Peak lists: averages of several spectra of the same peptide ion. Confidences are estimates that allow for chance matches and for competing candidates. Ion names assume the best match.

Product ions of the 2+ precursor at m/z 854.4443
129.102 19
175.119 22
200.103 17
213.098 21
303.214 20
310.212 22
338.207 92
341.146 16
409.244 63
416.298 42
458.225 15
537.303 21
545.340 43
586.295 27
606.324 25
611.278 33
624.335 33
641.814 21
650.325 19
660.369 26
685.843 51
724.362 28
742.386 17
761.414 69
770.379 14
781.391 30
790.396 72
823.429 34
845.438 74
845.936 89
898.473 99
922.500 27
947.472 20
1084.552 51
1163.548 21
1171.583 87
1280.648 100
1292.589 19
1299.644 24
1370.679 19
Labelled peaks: y1-H2O at 129.10, AQ internal at 200.10, y2 at 303.21, a3 at 310.21, b3 at 338.21, b4 at 409.24, y3 at 416.30, b5 at 537.30, y4 at 545.34, y9^2+ at 586.30, b6-H2O at 606.32, b6 at 624.34, y10-NH3^2+ at 641.81, y10^2+ at 650.33, y5 at 660.37, y11^2+ at 685.84, y12^2+ at 742.39, y6 at 761.41, b13^2+ at 781.39, p-H2O^2+ at 845.44, p-NH3^2+ at 845.94, y7 at 898.47, b8 at 947.47, y8 at 1084.55, b10 at 1163.55, y9 at 1171.58, b11 at 1292.59, y10 at 1299.64, y11 at 1370.68
First choice: Q[-17.0265]LIAQSWHTDEIRK
Assignment confidence: 0.99
Other possibilities: nothing close
Molecular formula: C76H118N22O23 | Calculated monoisotopic mass: 1706.8740 Da | Matched intensity: 75% | Protein match: Phosphoenolpyruvate carboxylase (ppc, P00864) | Residues: 180-193 | Residues the ladder does not order: Q1-L2

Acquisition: In terms of species, the sample is from Escherichia coli. Fragmented by HCD.